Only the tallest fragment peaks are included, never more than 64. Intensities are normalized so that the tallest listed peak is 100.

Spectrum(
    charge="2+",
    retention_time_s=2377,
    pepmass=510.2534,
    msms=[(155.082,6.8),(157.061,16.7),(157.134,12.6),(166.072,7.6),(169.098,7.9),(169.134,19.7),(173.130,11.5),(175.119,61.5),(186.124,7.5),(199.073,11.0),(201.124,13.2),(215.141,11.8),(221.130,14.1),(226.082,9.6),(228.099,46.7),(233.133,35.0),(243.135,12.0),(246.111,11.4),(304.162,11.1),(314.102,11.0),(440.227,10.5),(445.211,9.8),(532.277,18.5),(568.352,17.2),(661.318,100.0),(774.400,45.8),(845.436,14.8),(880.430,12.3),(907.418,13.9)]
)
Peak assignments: 157.061 [b(2)-H2O]; 175.119 [y(1)]; 215.141 [int. IE-CO]; 228.099 [b(3)-H2O]; 243.135 [int. IE]; 246.111 [b(3)]; 304.162 [y(2)]; 532.277 [y(4)]; 661.318 [y(5)]; 774.400 [y(6)]; 845.436 [y(7)]
Best hit: SSAIEEVER, near certain, 99%
Modifications: none | Formula: C41H70N12O18 | Calculated monoisotopic mass: 1018.4931 Da | Precursor mass error: -0.8 ppm | Protein: J domain-containing protein (THAPSDRAFT_23697, B8C6J4) | Position in protein: 1467-1475 | Neutral mass: 1018.492 Da | Stretches of unproven order: E6-V7

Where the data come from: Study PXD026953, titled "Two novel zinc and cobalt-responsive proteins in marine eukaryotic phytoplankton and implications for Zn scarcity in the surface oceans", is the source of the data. Log-phase biomass pooled from duplicate cultures; SDS/HEPES lysis, DTT/iodoacetamide, magnetic bead (SP3-like) cleanup, overnight trypsin digestion; reverse-phase LC-MS/MS on a Q Exactive, technical triplicate injections, spectral counting. Conditions of this sample: organism: Thalassiosira pseudonana; strain: CCMP1335; material: whole cells; treatment: cobalt added (no zinc); time: log phase; medium: EDTA-buffered trace metal seawater medium. Digestion was done with trypsin. The mass spectrometer was Q Exactive.